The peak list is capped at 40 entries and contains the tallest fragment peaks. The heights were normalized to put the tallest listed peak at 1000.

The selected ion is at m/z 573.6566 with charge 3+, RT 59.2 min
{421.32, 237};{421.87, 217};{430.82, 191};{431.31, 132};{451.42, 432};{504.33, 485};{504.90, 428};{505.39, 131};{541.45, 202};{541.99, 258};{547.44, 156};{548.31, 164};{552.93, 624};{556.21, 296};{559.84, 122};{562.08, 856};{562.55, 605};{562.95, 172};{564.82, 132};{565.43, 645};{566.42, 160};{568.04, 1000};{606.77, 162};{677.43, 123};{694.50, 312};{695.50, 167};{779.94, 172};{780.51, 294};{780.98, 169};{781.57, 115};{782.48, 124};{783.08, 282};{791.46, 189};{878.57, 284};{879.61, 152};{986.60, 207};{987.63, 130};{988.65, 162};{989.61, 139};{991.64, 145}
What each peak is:
y4^2 421.32
b6-18^2 430.82
y1 451.42
b7-18^2 504.33
y2-18 547.44
y2 565.43
y2 isotope 566.42
parent-18^3 568.04
y3-17 677.43
y3 694.50
y3 isotope 695.50
b5 791.46
b6 878.57
b6 isotope 879.61
What it could be:
  (tmtpro)-SLQGTSFENK(tmtpro), confident
PTMs: a TMTpro tag on the N-terminus and a TMTpro tag on K10
Molecular formula: C63[13C]14H125N15[15N]4O24
Theoretical neutral mass: 1717.9496 Da
Explained intensity: 41%
Cleavages seen: 5 of 9
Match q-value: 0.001
From protein: Receptor-type tyrosine-protein phosphatase kappa (PTPRK, Q15262)
Residues: 497-506
Taxon: Homo sapiens
Observed mass: 1717.948 Da
Stretches of unproven order: S1-T5

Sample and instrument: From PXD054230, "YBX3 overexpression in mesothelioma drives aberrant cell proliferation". Organism of origin: Homo sapiens. Experimental condition: material: cultured cells; extract: OOPS interface (RNA-bound proteins); mixed conditions: mesothelioma patient-derived cell lines 7T, 8T, 13T and healthy primary control cells. Cleavage enzyme: trypsin. The fragmentation method was CID, and the measurements were made on Orbitrap Fusion Lumos. Expect fragment mass errors of up to 0.5 m/z.